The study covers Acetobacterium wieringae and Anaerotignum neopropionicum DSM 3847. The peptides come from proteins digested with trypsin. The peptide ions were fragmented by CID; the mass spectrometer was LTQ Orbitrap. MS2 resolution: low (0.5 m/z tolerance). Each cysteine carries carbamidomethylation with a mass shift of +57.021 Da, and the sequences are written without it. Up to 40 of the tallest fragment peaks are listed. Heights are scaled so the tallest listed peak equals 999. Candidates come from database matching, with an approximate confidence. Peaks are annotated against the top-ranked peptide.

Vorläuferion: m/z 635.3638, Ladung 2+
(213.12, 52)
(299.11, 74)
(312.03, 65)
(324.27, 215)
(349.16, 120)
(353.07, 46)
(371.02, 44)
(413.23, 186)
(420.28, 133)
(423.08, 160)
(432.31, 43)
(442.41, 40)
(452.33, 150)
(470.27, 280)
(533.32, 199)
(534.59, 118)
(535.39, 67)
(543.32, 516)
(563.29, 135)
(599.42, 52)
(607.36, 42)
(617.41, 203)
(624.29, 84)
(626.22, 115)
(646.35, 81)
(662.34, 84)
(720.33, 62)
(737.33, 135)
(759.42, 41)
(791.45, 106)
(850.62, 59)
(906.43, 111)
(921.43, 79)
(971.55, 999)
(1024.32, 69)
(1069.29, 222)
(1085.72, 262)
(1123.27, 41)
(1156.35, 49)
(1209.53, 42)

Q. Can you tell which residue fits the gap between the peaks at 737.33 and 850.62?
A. Peak-to-peak difference 113.29; matches leucine or isoleucine (L/I), residue mass 113.08.

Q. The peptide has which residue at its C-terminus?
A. Arginine, i.e. R.

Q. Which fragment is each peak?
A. 349.16 is y3, 420.28 is y4, 533.32 is y5, 646.35 is y6, 759.42 is y7, 971.55 is y9, 1085.72 is y10, 543.32 is y10++, 299.11 is b3, 624.29 is b6, 737.33 is b7, 850.62 is b8, 921.43 is b9, 607.36 is b6-NH3, 720.33 is b7-NH3, 626.22 is precursor-H2O++

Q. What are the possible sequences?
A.
* ALNPDLIIASSR - 0.99

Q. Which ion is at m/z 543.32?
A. m/z 543.32 is due to y10++, that is, the last 10 residues (NPDLIIASSR), charge 2+.

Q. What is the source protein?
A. Fe(3+)-citrate-binding protein YfmC (yfmC_2, A0A136WB60, Anaerotignum neopropionicum), residues 123 to 134.